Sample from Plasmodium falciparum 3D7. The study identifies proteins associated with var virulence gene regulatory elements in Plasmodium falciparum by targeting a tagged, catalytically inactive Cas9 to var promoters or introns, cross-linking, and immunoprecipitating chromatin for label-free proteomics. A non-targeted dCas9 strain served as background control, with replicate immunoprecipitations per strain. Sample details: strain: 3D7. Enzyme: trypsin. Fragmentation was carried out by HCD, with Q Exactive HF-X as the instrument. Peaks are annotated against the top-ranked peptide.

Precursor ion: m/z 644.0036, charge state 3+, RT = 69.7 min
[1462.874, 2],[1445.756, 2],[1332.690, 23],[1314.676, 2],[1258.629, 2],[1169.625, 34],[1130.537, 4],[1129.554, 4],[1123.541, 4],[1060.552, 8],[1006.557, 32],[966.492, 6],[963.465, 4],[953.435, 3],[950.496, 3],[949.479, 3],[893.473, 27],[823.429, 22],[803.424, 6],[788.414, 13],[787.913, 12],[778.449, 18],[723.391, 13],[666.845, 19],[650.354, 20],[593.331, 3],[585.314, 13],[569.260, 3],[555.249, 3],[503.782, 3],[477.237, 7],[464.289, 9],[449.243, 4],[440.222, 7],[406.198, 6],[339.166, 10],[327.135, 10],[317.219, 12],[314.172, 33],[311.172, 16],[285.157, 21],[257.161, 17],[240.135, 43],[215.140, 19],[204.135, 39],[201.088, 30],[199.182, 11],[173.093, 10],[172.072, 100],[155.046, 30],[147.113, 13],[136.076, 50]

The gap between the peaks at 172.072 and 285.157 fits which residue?
Measured gap 113.085 versus residue mass 113.084: a match to leucine or isoleucine (L/I).

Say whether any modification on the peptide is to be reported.
Nope.

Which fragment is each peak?
ion	m/z
y1	147.113
y2	204.135
y3	317.219
y4	464.289
y5	593.331
y6	650.354
y7	778.449
y8	893.473
y9	1006.557
y9++	503.782
y10	1169.625
y10++	585.314
y11	1332.690
y11++	666.845
y12	1445.756
y12++	723.391
y13++	787.913
y14++	823.429
b2	172.072
b3	285.157
y11-H2O	1314.676
b2-NH3	155.046
b4-NH3	339.166
a3	257.161
int AE-CO	173.093
int AE	201.088
int IAE	314.172
int YY	327.135
int EIY	406.198
int IYY	440.222
int AEIY	477.237
int YYLD	555.249
int EIYY	569.260
imm. Y	136.076
y13++ isotope	788.414

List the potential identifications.
GNIAEIYYLDKGEFLGK, 99%